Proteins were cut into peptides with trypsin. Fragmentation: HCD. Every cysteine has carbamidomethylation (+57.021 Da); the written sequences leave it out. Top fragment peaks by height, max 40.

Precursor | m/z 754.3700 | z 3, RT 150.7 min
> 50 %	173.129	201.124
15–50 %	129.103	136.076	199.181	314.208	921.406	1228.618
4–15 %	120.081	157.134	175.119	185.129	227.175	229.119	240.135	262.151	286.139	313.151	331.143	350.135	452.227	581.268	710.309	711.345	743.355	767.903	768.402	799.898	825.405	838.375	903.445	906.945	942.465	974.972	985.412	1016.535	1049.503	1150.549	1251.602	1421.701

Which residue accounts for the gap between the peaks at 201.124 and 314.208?
The step is 113.084; leucine or isoleucine (L/I) has residue mass 113.084 and matches it.

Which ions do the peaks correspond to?
175.119: y1 +R, 452.227: y3 +YN, 581.268: y4 +E, 710.309: y5 +E, 838.375: y6 +Q, 985.412: y7 +M[Oxidation], 743.355: y12²⁺, 799.898: y13²⁺ +L, 201.124: b2 +SL, 314.208: b3 +L, 921.406: y7-CH4SO, 1049.503: y8-CH4SO, 1150.549: y9-CH4SO, 1251.602: y10-CH4SO, 1421.701: y12-CH4SO, 767.903: b14-NH3²⁺, 173.129: a2, 157.134: int. LA-CO, 185.129: int. LA, 199.181: int. LL-CO, 227.175: int. LL, 229.119: int. DL, 286.139: int. DLG, 350.135: int. AYD, 136.076: Y immonium, 768.402: b14-NH3²⁺ isotope

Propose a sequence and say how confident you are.
SLLAYDLGLTTKM[Oxidation]QEEYNR 90%

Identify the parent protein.
Myeloid cell nuclear differentiation antigen (MNDA, P41218), residues 27 to 45.

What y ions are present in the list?
y1, y3, y4, y5, y6, y7, y12 and y13.

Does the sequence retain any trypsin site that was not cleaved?
It contains 1, located after K12.